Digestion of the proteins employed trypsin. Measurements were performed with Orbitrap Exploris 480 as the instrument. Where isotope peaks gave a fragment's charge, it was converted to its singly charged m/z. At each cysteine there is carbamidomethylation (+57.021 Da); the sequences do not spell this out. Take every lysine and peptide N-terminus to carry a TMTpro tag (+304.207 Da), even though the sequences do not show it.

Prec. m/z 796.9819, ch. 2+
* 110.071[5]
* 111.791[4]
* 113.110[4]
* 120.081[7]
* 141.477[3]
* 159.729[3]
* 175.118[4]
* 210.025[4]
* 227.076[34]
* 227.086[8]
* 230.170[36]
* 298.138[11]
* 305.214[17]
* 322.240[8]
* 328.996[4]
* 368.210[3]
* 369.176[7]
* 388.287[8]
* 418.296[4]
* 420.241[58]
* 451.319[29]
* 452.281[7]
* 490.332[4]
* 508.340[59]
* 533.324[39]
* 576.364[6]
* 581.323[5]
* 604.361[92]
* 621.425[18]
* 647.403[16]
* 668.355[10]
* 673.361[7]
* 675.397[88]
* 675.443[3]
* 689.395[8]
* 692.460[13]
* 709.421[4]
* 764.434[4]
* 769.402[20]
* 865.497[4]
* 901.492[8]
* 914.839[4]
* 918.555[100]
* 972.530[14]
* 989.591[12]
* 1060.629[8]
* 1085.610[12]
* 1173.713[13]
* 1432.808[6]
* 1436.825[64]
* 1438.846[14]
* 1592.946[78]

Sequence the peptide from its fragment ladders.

For the precursor at m/z 796.9819 in charge state 2+, the neutral mass is 1591.949 Da.

Series: y; read from: C-terminus; start: water plus a proton (19.018):
y1 451.319: +432.301 = K(+304.21)
y2 508.340: +57.021 = G
y3 621.425: +113.085 = L/I
y4 692.460: +71.035 = A
y6 918.555: +226.095 = a gap that could be E + P
y7 989.591: +71.036 = A
y8 1060.629: +71.038 = A
y9 1173.713: +113.084 = L/I
How far from the last y ion to MH+? 419.24 = D with the terminal +304.21

For the b series, read from the N-terminus and start from a proton (1.007):
b1 420.241: +419.234 = D with the terminal +304.21
b2 533.324: +113.083 = L/I
b3 604.361: +71.037 = A
b4 675.397: +71.036 = A
b6 901.492: +226.095 = a gap that could be E + P
b7 972.530: +71.038 = A
b8 1085.610: +113.080 = L/I
Gap from the last b ion to MH+ - H2O: 489.34 = a gap that could be G + K(+304.21)

Result: DLAA[226.095 Da]ALGK, incomplete where a mass is shown. L stands for leucine or isoleucine, which have the same mass.

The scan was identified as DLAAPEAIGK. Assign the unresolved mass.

226.095 = PE (calculated 226.095)
Calculated mass 1591.943 Da; observed 1591.949 Da.

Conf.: firm
Ions assigned: 451.319 (y1); 508.340 (y2); 621.425 (y3); 692.460 (y4); 918.555 (y6); 989.591 (y7); 1060.629 (y8); 1173.713 (y9); 420.241 (b1); 533.324 (b2); 604.361 (b3); 675.397 (b4); 901.492 (b6); 972.530 (b7); 1085.610 (b8); 490.332 (y2-H2O); 576.364 (a3); 647.403 (a4); 1592.946 (precursor); 298.138 (internal APE); 369.176 (internal AAPE); 305.214 (intact tag)